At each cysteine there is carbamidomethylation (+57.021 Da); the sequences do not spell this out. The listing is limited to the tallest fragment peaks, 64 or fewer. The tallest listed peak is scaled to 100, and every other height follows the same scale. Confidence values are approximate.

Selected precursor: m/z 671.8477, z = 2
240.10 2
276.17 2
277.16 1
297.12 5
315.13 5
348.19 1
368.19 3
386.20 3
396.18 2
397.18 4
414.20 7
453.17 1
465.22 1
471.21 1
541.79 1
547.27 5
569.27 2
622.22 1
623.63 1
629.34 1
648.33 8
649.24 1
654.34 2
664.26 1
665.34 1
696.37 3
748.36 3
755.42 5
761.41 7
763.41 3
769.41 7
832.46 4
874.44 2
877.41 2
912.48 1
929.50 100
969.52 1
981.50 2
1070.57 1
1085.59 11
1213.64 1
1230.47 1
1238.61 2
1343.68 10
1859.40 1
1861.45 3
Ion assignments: 276.17 [y2] | 648.33 [y6] | 761.41 [y7] | 832.46 [y8] | 929.50 [y9] | 1085.59 [y11] | 1213.64 [y12] | 315.13 [b3] | 414.20 [b4] | 912.48 [y9-NH3] | 240.10 [b2-H2O] | 297.12 [b3-H2O] | 396.18 [b4-H2O] | 386.20 [a4]
Interpretation: EQGVPAITGVDTR, probability 99%
Elemental formula: C56H95N17O21
Theoretical neutral mass: 1341.6888 Da
Mass error: -6.0 ppm
Share of listed intensity explained: 68%
Backbone bonds with an ion: 8 of 12
Protein: Pyrimidine-specific carbamoyl phosphate synthase-aspartate carbamoyl transferase (PDIGIT_LOCUS124, A0A9W4XFX6)
Organism: Periconia digitata
Order taken from the database: T8-D11, T12-R13

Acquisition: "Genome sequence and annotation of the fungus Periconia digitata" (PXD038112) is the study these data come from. Sample organism: Periconia digitata. Conditions of this sample: strain: Y3 (CNCM I-4278); material: mycelium. The digestion used trypsin. Tandem mass spectra were obtained on timsTOF Pro.